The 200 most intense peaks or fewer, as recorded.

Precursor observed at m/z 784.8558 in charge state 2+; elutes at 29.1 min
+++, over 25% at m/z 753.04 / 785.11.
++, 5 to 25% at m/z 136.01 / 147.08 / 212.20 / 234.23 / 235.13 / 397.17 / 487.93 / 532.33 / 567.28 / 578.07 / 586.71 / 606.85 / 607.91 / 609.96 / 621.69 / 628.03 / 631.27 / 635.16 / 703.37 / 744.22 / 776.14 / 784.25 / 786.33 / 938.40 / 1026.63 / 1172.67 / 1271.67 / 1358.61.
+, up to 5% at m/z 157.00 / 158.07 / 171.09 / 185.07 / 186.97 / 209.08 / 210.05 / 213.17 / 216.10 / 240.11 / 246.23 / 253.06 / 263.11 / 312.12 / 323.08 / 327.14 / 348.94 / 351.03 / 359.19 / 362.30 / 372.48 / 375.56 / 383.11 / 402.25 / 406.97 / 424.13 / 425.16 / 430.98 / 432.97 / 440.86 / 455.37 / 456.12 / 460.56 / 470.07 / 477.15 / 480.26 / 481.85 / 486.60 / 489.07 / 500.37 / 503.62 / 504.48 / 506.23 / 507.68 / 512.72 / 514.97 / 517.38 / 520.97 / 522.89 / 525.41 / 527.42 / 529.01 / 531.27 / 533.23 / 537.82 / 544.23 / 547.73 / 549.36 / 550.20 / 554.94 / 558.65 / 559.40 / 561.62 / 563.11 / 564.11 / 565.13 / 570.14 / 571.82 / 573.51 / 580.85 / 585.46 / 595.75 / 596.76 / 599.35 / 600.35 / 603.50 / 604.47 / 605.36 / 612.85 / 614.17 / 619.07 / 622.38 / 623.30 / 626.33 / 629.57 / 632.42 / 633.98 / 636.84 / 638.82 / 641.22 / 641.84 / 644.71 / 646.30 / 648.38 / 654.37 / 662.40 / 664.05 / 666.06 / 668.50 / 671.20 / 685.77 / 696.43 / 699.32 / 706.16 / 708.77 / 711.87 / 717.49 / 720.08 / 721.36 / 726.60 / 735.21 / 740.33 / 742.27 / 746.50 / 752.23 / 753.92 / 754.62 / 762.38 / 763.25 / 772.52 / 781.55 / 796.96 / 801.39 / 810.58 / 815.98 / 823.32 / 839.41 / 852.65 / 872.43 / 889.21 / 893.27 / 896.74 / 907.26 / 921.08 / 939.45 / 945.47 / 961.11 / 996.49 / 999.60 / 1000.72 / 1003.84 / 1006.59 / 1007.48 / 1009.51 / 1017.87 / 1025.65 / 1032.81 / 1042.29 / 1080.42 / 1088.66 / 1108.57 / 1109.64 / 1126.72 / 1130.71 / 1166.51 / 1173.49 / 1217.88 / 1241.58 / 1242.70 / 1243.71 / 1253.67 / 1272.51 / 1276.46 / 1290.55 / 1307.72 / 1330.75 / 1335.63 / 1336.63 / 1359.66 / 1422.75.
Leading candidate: VYQDRFESM[Oxidation]YSK, near certain
PTMs: oxidation on M9; Share of listed intensity explained: 10%; Bond coverage: 7 of 11; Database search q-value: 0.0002; Taxon: Ruminiclostridium cellulolyticum
Fragment annotation:
234.23: y(2)
136.01: Imm-Y
147.08: y(1)
938.40: b(7)
397.17: y(3)
631.27: y(5)
939.45: b(7) isotope
263.11: b(2)
1335.63: b(10)
544.23: y(4)
1007.48: b(8)-H2O
1336.63: b(10) isotope
742.27: y(6)-H2O
506.23: b(4)

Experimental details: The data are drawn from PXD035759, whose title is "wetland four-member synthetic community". Proteins were proteolysed with trypsin. Run on LTQ Orbitrap Elite, fragmented with HCD. Fragments were measured at unit resolution, so match them within 0.5 m/z.